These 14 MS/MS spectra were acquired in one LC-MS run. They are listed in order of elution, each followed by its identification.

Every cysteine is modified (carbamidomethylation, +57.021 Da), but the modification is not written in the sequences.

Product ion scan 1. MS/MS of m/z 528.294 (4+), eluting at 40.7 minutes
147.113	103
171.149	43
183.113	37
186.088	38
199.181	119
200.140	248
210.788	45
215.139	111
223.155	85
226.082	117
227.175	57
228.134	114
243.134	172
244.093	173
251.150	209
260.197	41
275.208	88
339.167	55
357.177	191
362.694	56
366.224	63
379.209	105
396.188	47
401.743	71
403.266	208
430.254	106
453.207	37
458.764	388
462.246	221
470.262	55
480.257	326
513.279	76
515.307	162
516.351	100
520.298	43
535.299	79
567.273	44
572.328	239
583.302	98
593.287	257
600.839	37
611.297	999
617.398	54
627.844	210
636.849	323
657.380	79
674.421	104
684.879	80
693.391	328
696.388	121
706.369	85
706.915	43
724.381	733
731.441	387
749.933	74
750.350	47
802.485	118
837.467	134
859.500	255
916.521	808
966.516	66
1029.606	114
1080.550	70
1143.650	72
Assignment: HLGATMIIENLGGAGGTIGAKK with an M+1 precursor
Conf.: 99%
Bond coverage: 18 of 21
What each peak is: 147.113 = y1, 186.088 = int. GGA, 199.181 = int. II-CO, 200.140 = int. AK, 215.139 = int. TI, 223.155 = a2, 226.082 = int. EN-H2O, 227.175 = int. II, 228.134 = int. NL, 243.134 = int. IE, 244.093 = int. EN, 251.150 = b2, 275.208 = y2, 339.167 = int. IEN-H2O, 357.177 = int. IEN, 362.694 = b7^2, 366.224 = y8^2, 379.209 = b4, 401.743 = y9^2, 403.266 = y4, 430.254 = y10^2, 458.764 = y11^2, 462.246 = b5-H2O, 470.262 = int. IIEN, 480.257 = b5, 515.307 = y12^2, 516.351 = y5, 572.328 = y13^2, 583.302 = a6, 593.287 = b6-H2O, 611.297 = b6, 617.398 = y6, 627.844 = y14-H2O^2, 636.849 = y14^2, 674.421 = y7, 684.879 = y15-NH3^2, 693.391 = y15^2, 696.388 = a7, 706.369 = b7-H2O, 724.381 = b7, 731.441 = y8, 749.933 = y16^2, 802.485 = y9, 837.467 = b8, 859.500 = y10, 916.521 = y11, 966.516 = b9, 1029.606 = y12, 1080.550 = b10, 1143.650 = y13

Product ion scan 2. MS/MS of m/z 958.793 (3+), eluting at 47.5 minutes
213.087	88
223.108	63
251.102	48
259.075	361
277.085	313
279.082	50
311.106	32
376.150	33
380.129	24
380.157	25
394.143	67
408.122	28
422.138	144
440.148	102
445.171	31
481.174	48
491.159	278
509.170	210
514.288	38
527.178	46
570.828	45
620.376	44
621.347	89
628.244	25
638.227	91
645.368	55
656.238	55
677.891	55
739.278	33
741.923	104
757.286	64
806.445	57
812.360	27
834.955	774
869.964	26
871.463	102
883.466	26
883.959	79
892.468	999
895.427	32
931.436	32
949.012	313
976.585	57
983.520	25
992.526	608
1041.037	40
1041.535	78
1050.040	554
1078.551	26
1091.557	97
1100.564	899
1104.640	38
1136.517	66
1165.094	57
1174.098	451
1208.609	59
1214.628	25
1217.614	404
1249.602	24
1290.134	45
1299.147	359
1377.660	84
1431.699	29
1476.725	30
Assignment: EM(+15.99)YSFTDSLN(+0.98)GEQLTLRPEGTAAAVR with an M+1 precursor
Conf.: 90%
Bond coverage: 17 of 25
What each peak is: 213.087 = b2-CH4SO, 223.108 = int. YS-CO, 251.102 = int. YS, 259.075 = b2-H2O, 277.085 = b2, 311.106 = int. M(+15.99)Y, 376.150 = b3-CH4SO, 422.138 = b3-H2O, 440.148 = b3, 509.170 = b4-H2O, 514.288 = y10^2, 527.178 = b4, 570.828 = y11^2, 621.347 = y12^2, 645.368 = y7, 656.238 = b5-H2O, 677.891 = y13^2, 741.923 = y14^2, 757.286 = b6-H2O, 806.445 = y15^2, 834.955 = y16^2, 871.463 = y9, 883.466 = y17-H2O^2, 883.959 = y17-NH3^2, 892.468 = y17^2, 949.012 = y18^2, 983.520 = y19-H2O^2, 992.526 = y19^2, 1041.037 = y20-H2O^2, 1041.535 = y20-NH3^2, 1050.040 = y20^2, 1091.557 = y21-H2O^2, 1100.564 = y21^2, 1165.094 = y22-H2O^2, 1174.098 = y22^2, 1208.609 = y23-H2O^2, 1217.614 = y23^2, 1290.134 = y24-H2O^2, 1299.147 = y24^2

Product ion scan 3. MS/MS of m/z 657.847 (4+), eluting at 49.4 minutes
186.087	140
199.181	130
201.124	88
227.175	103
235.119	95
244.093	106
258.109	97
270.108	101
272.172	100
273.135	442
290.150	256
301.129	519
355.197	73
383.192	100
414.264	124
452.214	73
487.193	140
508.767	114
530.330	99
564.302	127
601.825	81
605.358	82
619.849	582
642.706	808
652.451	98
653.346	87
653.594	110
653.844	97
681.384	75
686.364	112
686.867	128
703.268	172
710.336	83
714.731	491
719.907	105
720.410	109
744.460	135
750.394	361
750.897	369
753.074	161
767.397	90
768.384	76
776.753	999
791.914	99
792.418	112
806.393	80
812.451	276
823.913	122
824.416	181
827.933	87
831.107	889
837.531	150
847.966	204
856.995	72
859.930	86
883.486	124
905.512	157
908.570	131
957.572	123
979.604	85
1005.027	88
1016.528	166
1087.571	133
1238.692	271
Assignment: HYADTN(+0.98)GRLGSVFPGVEAGLAALRR
Conf.: 90%
Bond coverage: 8 of 24
What each peak is: 258.109 = int. EAG, 273.135 = a2, 301.129 = b2, 383.192 = int. PGVE, 414.264 = y8^2, 487.193 = b4, 605.358 = y12^2, 642.706 = y19^3, 653.346 = parent-H2O^4, 653.594 = parent-NH3^4, 653.844 = parent-NH3^4 iso1, 703.268 = b6, 710.336 = b13^2, 714.731 = y21^3, 719.907 = y14-NH3^2, 720.410 = y14-NH3^2 iso1, 753.074 = y22^3, 776.753 = y23^3, 831.107 = y24^3, 856.995 = y17^2

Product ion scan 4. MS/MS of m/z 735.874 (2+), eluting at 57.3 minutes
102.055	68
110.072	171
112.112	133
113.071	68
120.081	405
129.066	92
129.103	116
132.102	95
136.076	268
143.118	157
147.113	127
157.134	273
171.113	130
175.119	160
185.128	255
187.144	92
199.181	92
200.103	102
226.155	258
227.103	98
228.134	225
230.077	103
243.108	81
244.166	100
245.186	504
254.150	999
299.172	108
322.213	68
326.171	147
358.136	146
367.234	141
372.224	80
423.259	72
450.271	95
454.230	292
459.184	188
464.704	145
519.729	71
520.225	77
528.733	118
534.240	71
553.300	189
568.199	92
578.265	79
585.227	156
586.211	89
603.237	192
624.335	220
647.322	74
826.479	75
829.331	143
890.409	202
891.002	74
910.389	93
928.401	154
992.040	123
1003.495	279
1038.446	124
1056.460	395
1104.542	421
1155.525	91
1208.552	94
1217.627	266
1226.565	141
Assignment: GANDTGSPEVQVALL
Conf.: 99%
Bond coverage: 11 of 14
What each peak is: 102.055 = immonium E, 129.066 = b2, 132.102 = y1, 243.108 = b3, 245.186 = y2, 299.172 = int. QVA, 326.171 = int. PEV, 358.136 = b4, 454.230 = int. PEVQ, 459.184 = b5, 553.300 = int. PEVQV, 585.227 = b7-H2O, 586.211 = b7-NH3, 603.237 = b7, 624.335 = int. PEVQVA, 829.331 = b9, 910.389 = b10-H2O, 928.401 = b10, 1038.446 = b11-H2O, 1056.460 = b11, 1155.525 = b12, 1208.552 = b13-H2O, 1226.565 = b13

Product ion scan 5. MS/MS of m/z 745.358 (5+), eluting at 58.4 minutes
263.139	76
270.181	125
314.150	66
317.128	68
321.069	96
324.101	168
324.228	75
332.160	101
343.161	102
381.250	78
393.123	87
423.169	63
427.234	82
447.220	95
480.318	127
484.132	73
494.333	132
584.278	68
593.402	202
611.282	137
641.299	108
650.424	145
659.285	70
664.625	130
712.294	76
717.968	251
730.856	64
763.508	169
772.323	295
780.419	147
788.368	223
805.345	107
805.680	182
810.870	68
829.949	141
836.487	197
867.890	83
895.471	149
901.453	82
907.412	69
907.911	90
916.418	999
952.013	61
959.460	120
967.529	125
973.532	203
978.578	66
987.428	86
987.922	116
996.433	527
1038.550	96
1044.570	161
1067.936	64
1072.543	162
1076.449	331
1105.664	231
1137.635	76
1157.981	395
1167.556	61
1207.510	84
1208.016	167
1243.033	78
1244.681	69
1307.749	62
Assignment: VGIPILGIVENMAVYCCPNCGHVEHIFGHGGGEK with an M+2 precursor
Conf.: 99%
Bond coverage: 21 of 33
What each peak is: 263.139 = int. VY, 270.181 = b3, 317.128 = int. NMA, 321.069 = int. CC, 324.101 = int. YC, 324.228 = int. IPI, 343.161 = int. VEN, 381.250 = int. GIPI, 423.169 = int. VYC, 447.220 = y5, 480.318 = b5, 484.132 = int. YCC, 494.333 = int. PILGI, 584.278 = y6, 593.402 = b6, 611.282 = y17^3, 641.299 = y7, 650.424 = b7, 664.625 = y18^3, 717.968 = y19^3, 730.856 = y14^2, 763.508 = b8, 772.323 = y20^3, 788.368 = y8, 805.345 = y21^3, 805.680 = y21^3 iso1, 810.870 = y15^2, 867.890 = y16^2, 901.453 = y9, 907.412 = y17-H2O^2, 907.911 = y17-NH3^2, 916.418 = y17^2, 987.428 = y18-H2O^2, 987.922 = y18-NH3^2, 996.433 = y18^2, 1067.936 = y19-NH3^2, 1076.449 = y19^2, 1105.664 = b11, 1157.981 = y20^2, 1167.556 = y11, 1207.510 = y21^2, 1208.016 = y21^2 iso1, 1243.033 = y22^2, 1307.749 = b13

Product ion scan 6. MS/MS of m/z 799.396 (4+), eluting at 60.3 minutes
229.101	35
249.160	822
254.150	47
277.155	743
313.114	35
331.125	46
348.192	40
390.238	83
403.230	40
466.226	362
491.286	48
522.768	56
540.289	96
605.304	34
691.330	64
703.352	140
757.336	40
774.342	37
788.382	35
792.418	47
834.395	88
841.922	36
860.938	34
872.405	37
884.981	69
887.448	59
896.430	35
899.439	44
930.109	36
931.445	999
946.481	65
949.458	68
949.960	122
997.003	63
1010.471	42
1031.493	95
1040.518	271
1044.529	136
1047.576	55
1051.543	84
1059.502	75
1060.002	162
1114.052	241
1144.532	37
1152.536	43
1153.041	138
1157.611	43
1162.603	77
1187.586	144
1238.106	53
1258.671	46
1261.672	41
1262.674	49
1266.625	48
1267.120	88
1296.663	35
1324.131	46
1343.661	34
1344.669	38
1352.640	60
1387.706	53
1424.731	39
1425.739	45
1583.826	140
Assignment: YLLTGN(+0.98)GTFFSTGNHPVETLLPMYHLDR
Conf.: 90%
Bond coverage: 22 of 27
What each peak is: 229.101 = int. PM, 249.160 = a2, 277.155 = b2, 331.125 = int. TGN(+0.98)G, 390.238 = b3, 403.230 = y3, 466.226 = y7^2, 491.286 = b4, 522.768 = y8^2, 540.289 = y4, 703.352 = y5, 757.336 = int. PMYHLD, 792.418 = y13^2, 834.395 = y6, 860.938 = y14^2, 931.445 = y7, 946.481 = y16^2, 997.003 = y17^2, 1010.471 = b19-H2O^2, 1040.518 = y18^2, 1044.529 = y8, 1114.052 = y19^2, 1157.611 = y9, 1187.586 = y20^2, 1238.106 = y21^2, 1258.671 = y10, 1266.625 = y22^2, 1267.120 = y22^2 iso1, 1324.131 = y23^2, 1352.640 = y24^2, 1387.706 = y11, 1583.826 = y13

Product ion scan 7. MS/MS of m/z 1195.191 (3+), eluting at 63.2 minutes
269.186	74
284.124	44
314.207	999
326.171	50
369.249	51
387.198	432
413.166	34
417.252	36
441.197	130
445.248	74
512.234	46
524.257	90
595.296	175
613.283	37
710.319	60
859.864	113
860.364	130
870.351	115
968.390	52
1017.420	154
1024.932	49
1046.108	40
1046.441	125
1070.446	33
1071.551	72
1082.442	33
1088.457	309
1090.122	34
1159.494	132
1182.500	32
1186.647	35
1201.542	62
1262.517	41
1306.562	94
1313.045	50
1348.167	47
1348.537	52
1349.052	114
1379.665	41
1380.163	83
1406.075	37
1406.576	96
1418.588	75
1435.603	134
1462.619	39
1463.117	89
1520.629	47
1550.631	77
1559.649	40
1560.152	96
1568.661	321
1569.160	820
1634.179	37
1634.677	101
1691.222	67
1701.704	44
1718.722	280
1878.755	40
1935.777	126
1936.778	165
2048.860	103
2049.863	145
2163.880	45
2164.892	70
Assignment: TVLMPDLDATCSLDLGCPADEFAAFCDAHPDR with an M+3 precursor
Conf.: 99%
Bond coverage: 23 of 31
What each peak is: 284.124 = int. PAD, 314.207 = b3, 326.171 = int. PDL, 387.198 = y3, 413.166 = int. PADE, 417.252 = a4, 441.197 = int. PDLD, 445.248 = b4, 512.234 = int. PDLDA, 524.257 = y4, 595.296 = y5, 613.283 = int. PDLDAT, 710.319 = y6, 859.864 = y15^2, 860.364 = y15^2 iso1, 870.351 = y7, 968.390 = y17^2, 1017.420 = y8, 1024.932 = y18^2, 1070.446 = y9-H2O, 1082.442 = y19^2, 1088.457 = y9, 1159.494 = y10, 1182.500 = y21^2, 1262.517 = y22^2, 1306.562 = y11, 1313.045 = y23^2, 1406.075 = y25^2, 1406.576 = y25^2 iso1, 1418.588 = y12-NH3, 1435.603 = y12, 1462.619 = y26^2, 1463.117 = y26^2 iso1, 1550.631 = y13, 1559.649 = y28-H2O^2, 1560.152 = y28-NH3^2, 1568.661 = y28^2, 1569.160 = y28^2 iso1, 1634.179 = y29^2, 1634.677 = y29^2 iso1, 1701.704 = y15-NH3, 1718.722 = y15, 1878.755 = y16, 1935.777 = y17, 1936.778 = y17 iso1, 2048.860 = y18, 2049.863 = y18 iso1, 2163.880 = y19, 2164.892 = y19 iso1

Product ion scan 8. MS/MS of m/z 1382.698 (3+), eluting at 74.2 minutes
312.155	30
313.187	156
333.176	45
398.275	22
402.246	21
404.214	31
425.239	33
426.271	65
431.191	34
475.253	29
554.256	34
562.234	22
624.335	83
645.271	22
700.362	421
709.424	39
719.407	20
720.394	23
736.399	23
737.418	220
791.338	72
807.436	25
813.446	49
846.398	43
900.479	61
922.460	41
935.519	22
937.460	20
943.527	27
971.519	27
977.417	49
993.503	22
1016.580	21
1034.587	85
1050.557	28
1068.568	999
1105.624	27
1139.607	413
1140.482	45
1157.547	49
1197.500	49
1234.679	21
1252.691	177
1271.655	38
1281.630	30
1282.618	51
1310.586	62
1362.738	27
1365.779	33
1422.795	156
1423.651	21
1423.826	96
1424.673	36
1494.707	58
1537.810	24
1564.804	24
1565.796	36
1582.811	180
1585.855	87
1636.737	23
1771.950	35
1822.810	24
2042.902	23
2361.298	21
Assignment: IAQLPDVPTVAEQGYPGFEMTQWYGLLAPASLPQAAADK with an M+2 precursor
Conf.: 99%
Bond coverage: 23 of 38
What each peak is: 312.155 = int. PDV, 313.187 = b3, 333.176 = y3, 398.275 = a4, 404.214 = y4, 425.239 = int. LPDV, 426.271 = b4, 431.191 = int. PGFE, 475.253 = y5, 554.256 = int. PQAAAD, 562.234 = int. PGFEM, 700.362 = y7, 709.424 = a7, 719.407 = b7-H2O, 720.394 = b7-NH3, 737.418 = b7, 813.446 = y8, 900.479 = y9, 935.519 = b9, 971.519 = y10, 1016.580 = b10-H2O, 1034.587 = b10, 1050.557 = y11-H2O, 1068.568 = y11, 1105.624 = b11, 1139.607 = y12, 1234.679 = b12, 1252.691 = y13, 1281.630 = y24^2, 1362.738 = b13, 1365.779 = y14, 1422.795 = y15, 1564.804 = b15-H2O, 1565.796 = b15-NH3, 1582.811 = b15, 1585.855 = y16, 1771.950 = y17

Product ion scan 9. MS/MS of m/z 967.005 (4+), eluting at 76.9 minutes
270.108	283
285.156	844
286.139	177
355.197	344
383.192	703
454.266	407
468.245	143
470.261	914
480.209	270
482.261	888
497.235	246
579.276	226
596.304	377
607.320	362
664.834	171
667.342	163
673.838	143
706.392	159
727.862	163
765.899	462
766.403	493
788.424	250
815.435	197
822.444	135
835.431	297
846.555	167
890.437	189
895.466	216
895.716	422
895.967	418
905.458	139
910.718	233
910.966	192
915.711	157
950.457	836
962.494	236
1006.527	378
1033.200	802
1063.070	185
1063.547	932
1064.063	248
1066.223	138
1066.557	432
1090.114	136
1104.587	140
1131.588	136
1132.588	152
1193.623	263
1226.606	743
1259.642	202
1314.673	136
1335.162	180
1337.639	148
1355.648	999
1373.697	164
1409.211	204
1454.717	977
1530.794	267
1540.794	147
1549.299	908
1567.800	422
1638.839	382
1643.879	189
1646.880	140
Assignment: AVNPDGLVPALADGEHVLQQSLAIVEYLDEVHPEPK with an M+2 precursor
Conf.: 90%
Bond coverage: 17 of 35
What each peak is: 270.108 = int. PDG, 285.156 = b3, 286.139 = int. DGL, 355.197 = y3-H2O, 383.192 = int. PDGL, 468.245 = int. PALAD, 470.261 = y4, 480.209 = b5-NH3, 482.261 = int. PDGLV, 497.235 = b5, 607.320 = y5, 667.342 = b7, 706.392 = y6, 727.862 = y12^2, 766.403 = b8, 815.435 = y21^3, 835.431 = y7, 895.466 = y33^4, 895.716 = y33^4 iso1, 895.967 = y33^4 iso2, 950.457 = y8, 1033.200 = y28^3, 1063.547 = y9, 1066.223 = y29^3, 1066.557 = y29^3 iso1, 1104.587 = y19^2, 1193.623 = y33^3, 1226.606 = y10, 1337.639 = y11-H2O, 1355.648 = y11, 1454.717 = y12, 1540.794 = y28-NH3^2, 1549.299 = y28^2, 1567.800 = y13, 1638.839 = y14

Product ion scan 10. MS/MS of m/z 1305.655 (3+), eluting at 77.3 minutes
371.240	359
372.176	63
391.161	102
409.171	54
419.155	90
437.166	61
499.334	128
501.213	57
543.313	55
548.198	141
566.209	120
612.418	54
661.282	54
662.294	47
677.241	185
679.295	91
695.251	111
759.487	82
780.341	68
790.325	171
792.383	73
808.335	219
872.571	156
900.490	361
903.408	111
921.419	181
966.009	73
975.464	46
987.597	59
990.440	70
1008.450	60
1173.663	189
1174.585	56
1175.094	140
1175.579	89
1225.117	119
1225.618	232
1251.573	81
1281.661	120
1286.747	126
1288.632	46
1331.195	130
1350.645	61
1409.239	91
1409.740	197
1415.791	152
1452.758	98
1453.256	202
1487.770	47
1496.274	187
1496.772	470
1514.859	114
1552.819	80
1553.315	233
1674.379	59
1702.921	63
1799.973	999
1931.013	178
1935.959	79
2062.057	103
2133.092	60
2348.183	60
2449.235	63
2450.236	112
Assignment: ESGYEELLSSGVVITGGTAMMPGMVELGEDIFLKPVR with an M+3 precursor
Conf.: 99%
Bond coverage: 26 of 36
What each peak is: 371.240 = y3, 372.176 = int. EEL, 409.171 = a4, 419.155 = b4-H2O, 437.166 = b4, 499.334 = y4, 548.198 = b5-H2O, 566.209 = b5, 612.418 = y5, 677.241 = b6-H2O, 695.251 = b6, 759.487 = y6, 780.341 = a7, 790.325 = b7-H2O, 808.335 = b7, 872.571 = y7, 900.490 = y16^2, 903.408 = b8-H2O, 921.419 = b8, 966.009 = y17^2, 987.597 = y8, 990.440 = b9-H2O, 1008.450 = b9, 1173.663 = y10, 1174.585 = y22^2, 1175.094 = y22^2 iso1, 1225.117 = y23^2, 1225.618 = y23^2 iso1, 1251.573 = b12, 1281.661 = y24^2, 1286.747 = y11, 1331.195 = y25^2, 1350.645 = b13, 1409.239 = y27^2, 1409.740 = y27^2 iso1, 1415.791 = y12, 1452.758 = y28^2, 1453.256 = y28^2 iso1, 1487.770 = y29-NH3^2, 1496.274 = y29^2, 1496.772 = y29^2 iso1, 1514.859 = y13, 1552.819 = y30^2, 1553.315 = y30^2 iso1, 1702.921 = y15, 1799.973 = y16, 1931.013 = y17, 2062.057 = y18, 2133.092 = y19, 2348.183 = y22, 2449.235 = y23, 2450.236 = y23 iso1

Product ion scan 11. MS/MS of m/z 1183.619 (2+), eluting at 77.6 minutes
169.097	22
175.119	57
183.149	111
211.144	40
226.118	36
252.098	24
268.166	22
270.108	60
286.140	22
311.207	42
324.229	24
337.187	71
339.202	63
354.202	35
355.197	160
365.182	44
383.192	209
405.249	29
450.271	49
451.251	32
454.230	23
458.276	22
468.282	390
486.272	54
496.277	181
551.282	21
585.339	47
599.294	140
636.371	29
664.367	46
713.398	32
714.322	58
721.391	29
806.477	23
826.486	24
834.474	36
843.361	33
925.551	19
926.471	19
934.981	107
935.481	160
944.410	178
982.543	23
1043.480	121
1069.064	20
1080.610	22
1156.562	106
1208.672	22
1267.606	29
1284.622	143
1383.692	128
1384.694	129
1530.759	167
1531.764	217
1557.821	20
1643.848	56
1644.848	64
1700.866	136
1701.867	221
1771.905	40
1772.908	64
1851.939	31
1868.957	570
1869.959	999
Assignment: LN(+0.98)GPIPAGLFVQLVTEDNYFR with an M+2 precursor
Conf.: 90%
Bond coverage: 16 of 20
What each peak is: 169.097 = int. PA, 175.119 = y1, 183.149 = int. PI-CO, 211.144 = int. PI, 226.118 = int. PAG, 268.166 = int. GPI, 270.108 = int. N(+0.98)GP, 286.140 = b3, 339.202 = int. IPAG, 355.197 = a4, 365.182 = b4-H2O, 383.192 = b4, 468.282 = a5, 486.272 = int. PAGLF, 496.277 = b5, 585.339 = int. PAGLFV, 599.294 = y4, 636.371 = a7, 664.367 = b7, 714.322 = y5, 721.391 = b8, 806.477 = a9, 834.474 = b9, 843.361 = y6, 926.471 = y16-NH3^2, 934.981 = y16^2, 935.481 = y16^2 iso1, 944.410 = y7, 1043.480 = y8, 1080.610 = b11, 1156.562 = y9, 1208.672 = b12, 1267.606 = y10-NH3, 1284.622 = y10, 1383.692 = y11, 1384.694 = y11 iso1, 1530.759 = y12, 1531.764 = y12 iso1, 1643.848 = y13, 1644.848 = y13 iso1, 1700.866 = y14, 1701.867 = y14 iso1, 1771.905 = y15, 1772.908 = y15 iso1, 1851.939 = y16-NH3, 1868.957 = y16, 1869.959 = y16 iso1

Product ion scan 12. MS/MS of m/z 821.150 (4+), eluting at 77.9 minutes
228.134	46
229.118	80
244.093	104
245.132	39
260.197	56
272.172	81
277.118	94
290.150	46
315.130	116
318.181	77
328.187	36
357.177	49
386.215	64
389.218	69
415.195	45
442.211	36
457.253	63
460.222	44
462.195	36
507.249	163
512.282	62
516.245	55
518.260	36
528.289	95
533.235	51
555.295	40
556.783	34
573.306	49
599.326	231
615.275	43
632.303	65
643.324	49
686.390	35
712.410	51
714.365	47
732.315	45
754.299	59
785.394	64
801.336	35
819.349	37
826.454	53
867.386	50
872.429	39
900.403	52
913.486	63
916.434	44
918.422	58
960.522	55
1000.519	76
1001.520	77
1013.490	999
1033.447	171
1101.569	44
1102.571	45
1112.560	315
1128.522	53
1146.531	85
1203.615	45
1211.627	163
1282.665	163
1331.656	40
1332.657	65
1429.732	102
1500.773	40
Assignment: LDWTTDSVDLFEINEAFAVVPMAAMHDLK with an M+3 precursor
Conf.: 99%
Bond coverage: 22 of 28
What each peak is: 228.134 = int. IN, 229.118 = b2, 244.093 = int. NE, 260.197 = y2, 277.118 = int. FE, 290.150 = int. AFA, 315.130 = int. NEA, 318.181 = int. FAV, 328.187 = int. VDL, 357.177 = int. EIN, 389.218 = int. AFAV, 415.195 = b3, 462.195 = int. NEAF, 507.249 = y9^2, 512.282 = y4, 516.245 = b4, 556.783 = y10^2, 643.324 = y5, 714.365 = y6, 732.315 = b6, 785.394 = y7, 801.336 = b7-H2O, 819.349 = b7, 872.429 = y16^2, 900.403 = b8-H2O, 916.434 = y8, 918.422 = b8, 1013.490 = y9, 1033.447 = b9, 1112.560 = y10, 1128.522 = b10-H2O, 1146.531 = b10, 1211.627 = y11, 1282.665 = y12, 1331.656 = y24^2, 1429.732 = y13, 1500.773 = y14

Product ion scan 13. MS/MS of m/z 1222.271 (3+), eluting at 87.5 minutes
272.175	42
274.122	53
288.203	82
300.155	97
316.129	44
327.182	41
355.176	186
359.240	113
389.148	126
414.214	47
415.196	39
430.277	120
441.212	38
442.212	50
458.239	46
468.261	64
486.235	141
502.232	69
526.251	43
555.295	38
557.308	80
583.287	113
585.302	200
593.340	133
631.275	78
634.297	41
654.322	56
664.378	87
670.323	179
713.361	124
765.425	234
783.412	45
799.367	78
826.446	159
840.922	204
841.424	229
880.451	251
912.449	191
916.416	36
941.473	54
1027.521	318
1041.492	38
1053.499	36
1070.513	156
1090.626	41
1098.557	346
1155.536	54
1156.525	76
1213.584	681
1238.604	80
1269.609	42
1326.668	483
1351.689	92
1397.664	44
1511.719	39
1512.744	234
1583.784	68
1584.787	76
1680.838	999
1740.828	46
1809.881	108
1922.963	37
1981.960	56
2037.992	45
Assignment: GIEWVQIDEPALCLDLEPAWLDAFDTAYAALR with an M+3 precursor
Conf.: 99%
Bond coverage: 27 of 31
What each peak is: 274.122 = int. LC, 288.203 = y2, 300.155 = b3, 316.129 = int. EW, 355.176 = int. PAW, 359.240 = y3, 389.148 = int. CLD, 414.214 = int. WVQ, 415.196 = int. EWV, 430.277 = y4, 442.212 = int. PALC, 458.239 = a4, 468.261 = int. PAWL, 486.235 = b4, 502.232 = int. LCLD, 555.295 = int. PALCL, 557.308 = a5, 583.287 = int. PAWLD, 585.302 = b5, 593.340 = y5, 654.322 = int. PAWLDA, 664.378 = y6, 670.323 = int. PALCLD, 713.361 = b6, 765.425 = y7, 826.446 = b7, 840.922 = y15^2, 841.424 = y15^2 iso1, 880.451 = y8, 941.473 = b8, 1027.521 = y9, 1070.513 = b9, 1098.557 = y10, 1213.584 = y11, 1238.604 = b11, 1326.668 = y12, 1351.689 = b12, 1511.719 = b13, 1512.744 = y13, 1583.784 = y14, 1584.787 = y14 iso1, 1680.838 = y15, 1809.881 = y16, 1922.963 = y17, 1981.960 = b17, 2037.992 = y18

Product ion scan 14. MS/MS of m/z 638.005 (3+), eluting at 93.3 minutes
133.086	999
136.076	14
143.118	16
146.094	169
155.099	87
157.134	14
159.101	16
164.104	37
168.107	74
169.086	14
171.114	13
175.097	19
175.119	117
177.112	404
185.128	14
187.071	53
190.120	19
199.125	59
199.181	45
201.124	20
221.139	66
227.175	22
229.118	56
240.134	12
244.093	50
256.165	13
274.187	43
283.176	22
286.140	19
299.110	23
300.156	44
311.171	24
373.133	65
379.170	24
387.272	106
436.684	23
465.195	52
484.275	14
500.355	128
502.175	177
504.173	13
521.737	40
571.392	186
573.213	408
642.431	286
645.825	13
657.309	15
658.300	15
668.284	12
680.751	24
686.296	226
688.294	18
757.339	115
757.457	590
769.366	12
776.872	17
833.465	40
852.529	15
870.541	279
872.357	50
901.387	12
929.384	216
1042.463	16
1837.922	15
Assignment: (+26.02)-CWEALADGLLDAALLVR
Conf.: 90%
Bond coverage: 15 of 16
What each peak is: 143.118 = int. GL-CO, 157.134 = int. AL-CO, 171.114 = int. GL, 175.119 = y1, 185.128 = int. AL, 187.071 = int. AD, 199.181 = int. LL-CO, 201.124 = int. LD-CO, 227.175 = int. LL, 229.118 = int. LD, 244.093 = int. ADG, 256.165 = int. ALA, 274.187 = y2, 286.140 = int. DGL, 300.156 = int. LAD, 373.133 = b2, 387.272 = y3, 500.355 = y4, 502.175 = b3, 571.392 = y5, 573.213 = b4, 642.431 = y6, 658.300 = a5, 668.284 = b5-H2O, 686.296 = b5, 757.339 = b6, 757.457 = y7, 852.529 = y8-H2O, 870.541 = y8, 872.357 = b7, 901.387 = a8, 929.384 = b8, 1042.463 = b9

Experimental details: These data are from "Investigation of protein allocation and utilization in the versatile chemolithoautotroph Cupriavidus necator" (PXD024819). Sampled organism(s): Cupriavidus necator H16. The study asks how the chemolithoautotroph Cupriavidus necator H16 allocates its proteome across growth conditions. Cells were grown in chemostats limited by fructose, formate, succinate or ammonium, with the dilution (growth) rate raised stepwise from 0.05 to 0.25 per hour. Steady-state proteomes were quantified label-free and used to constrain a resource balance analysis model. Experimental condition: strain: H16 (DSM 428); genome: GCA_000009285.2; material: whole cells; setting: chemostat steady state; medium: minimal medium, ammonium limitation (fructose carbon source); dilution rate: 0.20 per hour. Protease used: trypsin. The peptide ions were fragmented by HCD; the mass spectrometer was Q Exactive HF.